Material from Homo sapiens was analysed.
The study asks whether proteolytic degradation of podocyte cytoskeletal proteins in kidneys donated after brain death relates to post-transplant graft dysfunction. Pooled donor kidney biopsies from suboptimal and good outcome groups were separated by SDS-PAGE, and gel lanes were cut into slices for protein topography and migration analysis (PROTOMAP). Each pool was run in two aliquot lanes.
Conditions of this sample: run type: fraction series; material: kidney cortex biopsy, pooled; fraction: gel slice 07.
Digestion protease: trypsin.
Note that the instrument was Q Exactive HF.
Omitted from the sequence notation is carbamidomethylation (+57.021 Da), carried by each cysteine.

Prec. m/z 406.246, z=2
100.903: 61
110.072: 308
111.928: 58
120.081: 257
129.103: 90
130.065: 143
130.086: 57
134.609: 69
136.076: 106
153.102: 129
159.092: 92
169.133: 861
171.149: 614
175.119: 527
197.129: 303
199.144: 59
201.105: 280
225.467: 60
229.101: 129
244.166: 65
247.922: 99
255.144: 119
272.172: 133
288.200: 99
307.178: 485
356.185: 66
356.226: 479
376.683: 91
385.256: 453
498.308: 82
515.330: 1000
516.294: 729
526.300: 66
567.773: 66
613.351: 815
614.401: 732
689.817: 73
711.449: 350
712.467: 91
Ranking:
1. VVPMLPR | very strong, 99%
Modified residues: none
Formula: C37H66N10O8S
Calculated mass: 810.4786 Da
Share of listed intensity explained: 38%
Bond coverage: 5 of 6
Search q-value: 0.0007
From protein: DIS3-like exonuclease 2 (DIS3L2, Q8IYB7)
Stretches of unproven order: none
What each peak is: a2 171.149, y1 175.119, b2 199.144, y2-NH3 255.144, y2 272.172, y5(2+) 307.178, y3 385.256, y4 516.294, y5 613.351